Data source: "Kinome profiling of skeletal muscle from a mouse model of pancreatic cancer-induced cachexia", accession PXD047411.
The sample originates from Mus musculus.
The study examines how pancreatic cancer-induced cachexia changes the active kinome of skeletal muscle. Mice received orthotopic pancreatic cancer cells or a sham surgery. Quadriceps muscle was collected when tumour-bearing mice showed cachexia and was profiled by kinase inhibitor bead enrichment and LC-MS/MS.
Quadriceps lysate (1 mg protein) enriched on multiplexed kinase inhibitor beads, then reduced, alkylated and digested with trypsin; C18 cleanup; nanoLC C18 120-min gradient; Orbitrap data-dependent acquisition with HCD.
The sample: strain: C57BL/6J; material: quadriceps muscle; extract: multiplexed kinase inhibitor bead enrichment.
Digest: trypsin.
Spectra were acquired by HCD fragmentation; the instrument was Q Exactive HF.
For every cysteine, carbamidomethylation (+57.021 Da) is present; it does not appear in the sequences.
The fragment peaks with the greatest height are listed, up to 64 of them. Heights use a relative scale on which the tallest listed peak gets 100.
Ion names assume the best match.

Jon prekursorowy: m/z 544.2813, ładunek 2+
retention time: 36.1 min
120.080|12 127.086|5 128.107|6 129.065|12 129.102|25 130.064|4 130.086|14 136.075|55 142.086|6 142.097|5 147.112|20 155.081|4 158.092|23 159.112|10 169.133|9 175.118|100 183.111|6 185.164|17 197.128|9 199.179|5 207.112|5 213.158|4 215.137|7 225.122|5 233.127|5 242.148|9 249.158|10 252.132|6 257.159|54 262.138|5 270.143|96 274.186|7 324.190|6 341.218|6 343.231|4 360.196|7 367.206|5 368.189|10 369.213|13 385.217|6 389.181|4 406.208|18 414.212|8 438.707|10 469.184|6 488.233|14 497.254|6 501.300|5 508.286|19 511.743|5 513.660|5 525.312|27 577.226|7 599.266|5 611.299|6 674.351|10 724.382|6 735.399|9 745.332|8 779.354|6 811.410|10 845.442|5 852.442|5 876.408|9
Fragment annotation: 129.102 (y1-H2O+), 130.086 (y1-NH3+), 136.075 (imm. Y), 147.112 (y1+), 249.158 (a2+), 343.231 (y3+), 406.208 (y7++), 414.212 (b3+), 469.184 (int(HMEA)), 674.351 (y6+), 745.332 (b6+), 811.410 (y7+)
Interpretation: YLHMEAPVK
Assignment confidence: possible, 50%
Precursor neutral mass: 1086.548 Da